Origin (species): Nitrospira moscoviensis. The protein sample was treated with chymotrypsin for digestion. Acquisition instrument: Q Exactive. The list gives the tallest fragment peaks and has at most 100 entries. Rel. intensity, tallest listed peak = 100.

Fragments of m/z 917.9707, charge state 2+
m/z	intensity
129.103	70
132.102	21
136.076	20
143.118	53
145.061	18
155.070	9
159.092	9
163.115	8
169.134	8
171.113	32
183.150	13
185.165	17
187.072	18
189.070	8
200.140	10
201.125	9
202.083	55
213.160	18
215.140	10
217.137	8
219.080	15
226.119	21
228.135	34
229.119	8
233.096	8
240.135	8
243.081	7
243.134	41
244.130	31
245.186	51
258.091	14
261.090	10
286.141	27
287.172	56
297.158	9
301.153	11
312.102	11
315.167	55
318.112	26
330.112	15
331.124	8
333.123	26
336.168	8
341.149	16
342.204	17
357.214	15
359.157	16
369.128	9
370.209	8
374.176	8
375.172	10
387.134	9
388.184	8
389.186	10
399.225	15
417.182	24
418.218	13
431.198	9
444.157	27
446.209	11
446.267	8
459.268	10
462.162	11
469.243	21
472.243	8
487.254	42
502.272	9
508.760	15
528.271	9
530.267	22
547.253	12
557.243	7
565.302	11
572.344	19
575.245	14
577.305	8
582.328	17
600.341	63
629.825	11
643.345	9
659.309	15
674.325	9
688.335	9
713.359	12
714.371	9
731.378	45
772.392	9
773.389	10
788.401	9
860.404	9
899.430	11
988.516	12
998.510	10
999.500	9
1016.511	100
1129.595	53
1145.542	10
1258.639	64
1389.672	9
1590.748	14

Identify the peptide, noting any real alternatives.
1) KDGSVIMGEVIEMSGGLL (firm)

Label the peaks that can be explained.
y1 (132.102), internal-SGG (202.083), b2-H2O (226.119), internal-GGL (228.135), b2 (244.130), y2 (245.186), internal-GEV (286.141), b3 (301.153), internal-SGGL (315.167), internal-MGE (318.112), internal-MSGG (333.123), internal-EVI (342.204), internal-GSVI (357.214), internal-DGSV (359.157), internal-IEM (374.176), b4 (388.184), internal-GEVI (399.225), internal-MGEV (417.182), internal-IMGE (431.198), y5 (446.267), b5-H2O (469.243), b5 (487.254), b10++ (508.760), b11++ (565.302), a6 (572.344), y6 (577.305), b6-H2O (582.328), b6 (600.341), b12++ (629.825), y7-H2O (688.335), b7 (731.378), b8 (788.401), b9-H2O (899.430), a10 (988.516), b10-H2O (998.510), b10 (1016.511), b11 (1129.595), b12 (1258.639), b13 (1389.672), b16 (1590.748)

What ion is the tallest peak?
Peak at m/z 1016.511, assigned b10: the first 10 residues (KDGSVIMGEV), charge 1+.

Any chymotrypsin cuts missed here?
1 skipped, after L17.

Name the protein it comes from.
DUF481 domain-containing protein (NITMOv2_0200, A0A0K2G6T4), residues 33 to 50.

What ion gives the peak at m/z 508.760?
Ion b10++ is the peak at m/z 508.760: the first 10 residues (KDGSVIMGEV), charge 2+.